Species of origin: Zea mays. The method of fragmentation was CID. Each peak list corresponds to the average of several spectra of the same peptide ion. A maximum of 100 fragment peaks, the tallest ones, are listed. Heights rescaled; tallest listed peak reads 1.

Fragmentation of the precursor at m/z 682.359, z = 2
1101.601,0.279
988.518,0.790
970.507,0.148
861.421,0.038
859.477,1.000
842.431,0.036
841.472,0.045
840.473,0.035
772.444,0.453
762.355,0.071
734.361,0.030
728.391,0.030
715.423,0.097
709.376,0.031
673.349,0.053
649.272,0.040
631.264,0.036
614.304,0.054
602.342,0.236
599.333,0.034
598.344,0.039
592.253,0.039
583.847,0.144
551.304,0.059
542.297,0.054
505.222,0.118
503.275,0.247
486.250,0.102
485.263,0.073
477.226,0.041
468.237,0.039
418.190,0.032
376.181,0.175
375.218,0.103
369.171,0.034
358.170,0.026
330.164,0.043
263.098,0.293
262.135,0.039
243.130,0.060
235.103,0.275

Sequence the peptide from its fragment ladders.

The precursor is at m/z 682.359, its charge is 2+, and its neutral mass is 1362.703 Da.

y ladder (C-terminus first), start = water + proton (19.018):
y2 262.135: +243.117 = a gap that could be D + K, or G + W, or R + S
y3 375.218: +113.083 = L/I
y4 503.275: +128.057 = Q
y5 602.342: +99.067 = V
y6 715.423: +113.081 = L/I
y7 772.444: +57.021 = G
y8 859.477: +87.033 = S
y9 988.518: +129.041 = E
y10 1101.601: +113.083 = L/I
From the last y ion up to MH+: 262.11 = a gap that could be D + F

b series read N-terminus first; origin at a proton (1.007):
b2 263.098: +262.091 = a gap that could be D + F, or M + M
b3 376.181: +113.083 = L/I
b4 505.222: +129.041 = E
b5 592.253: +87.031 = S
b6 649.272: +57.019 = G
b7 762.355: +113.083 = L/I
b8 861.421: +99.066 = V

Combined: <262.091>LESGLVQL<243.117>. These steps give only the mass of each gap. Mass does not tell L from I, so L stands for either.

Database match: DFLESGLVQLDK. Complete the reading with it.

DF accounts for the 262.091 gap (calc. 262.095).
DK accounts for the 243.117 gap (calc. 243.122).
The peptide's calculated mass is 1362.703 Da.

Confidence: near certain
Ions assigned:
- a2, 235.103
- internal LE, 243.130
- y2, 262.135
- b2, 263.098
- internal LES, 330.164
- b3-18, 358.170
- y3, 375.218
- b3, 376.181
- a4, 477.226
- y4-18, 485.263
- y4-17, 486.250
- y4, 503.275
- b4, 505.222
- y10-18(2+), 542.297
- y10(2+), 551.304
- b5, 592.253
- y5, 602.342
- b6-18, 631.264
- b6, 649.272
- precursor-18(2+), 673.349
- y6, 715.423
- a7, 734.361
- b7, 762.355
- y7, 772.444
- y8-18, 841.472
- y8, 859.477
- b8, 861.421
- y9-18, 970.507
- y9, 988.518
- y10, 1101.601